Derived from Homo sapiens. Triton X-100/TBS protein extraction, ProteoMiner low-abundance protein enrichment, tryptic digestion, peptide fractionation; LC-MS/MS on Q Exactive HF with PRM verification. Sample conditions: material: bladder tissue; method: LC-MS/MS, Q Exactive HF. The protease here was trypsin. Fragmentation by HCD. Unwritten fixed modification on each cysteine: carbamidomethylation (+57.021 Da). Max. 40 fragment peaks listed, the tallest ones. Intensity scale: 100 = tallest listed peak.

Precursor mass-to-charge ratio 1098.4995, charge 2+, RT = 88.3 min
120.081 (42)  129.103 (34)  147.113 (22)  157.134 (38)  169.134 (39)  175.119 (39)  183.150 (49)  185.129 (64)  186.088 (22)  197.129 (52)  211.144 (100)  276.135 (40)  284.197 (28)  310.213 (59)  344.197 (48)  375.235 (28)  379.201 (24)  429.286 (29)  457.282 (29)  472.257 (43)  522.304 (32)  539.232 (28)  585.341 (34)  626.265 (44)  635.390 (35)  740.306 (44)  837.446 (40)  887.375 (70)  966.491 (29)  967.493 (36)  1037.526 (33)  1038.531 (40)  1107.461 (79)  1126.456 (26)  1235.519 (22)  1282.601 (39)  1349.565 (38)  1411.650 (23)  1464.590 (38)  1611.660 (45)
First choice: LPVFQFDNQGYFNSCTMK
Est. probability: 99%
Mods: only the fixed ones
Theoretical neutral mass: 2194.9816 Da
Explained intensity: 67%
Observed mass: 2194.984 Da
Fragment ions:
211.144 b2
1107.461 y9
887.375 y7
310.213 b3
197.129 int(PV)
183.150 a2
344.197 int(PVF)
1611.660 y13
626.265 y5
740.306 y6
472.257 int(PVFQ)
120.081 imm(F)
276.135 int(FQ)
169.134 int(PV-CO)
1464.590 y12
1349.565 y11
129.103 y1-H2O
585.341 b5
457.282 b4
429.286 a4
539.232 y4
379.201 y3
147.113 y1
186.088 int(QG)
1235.519 y10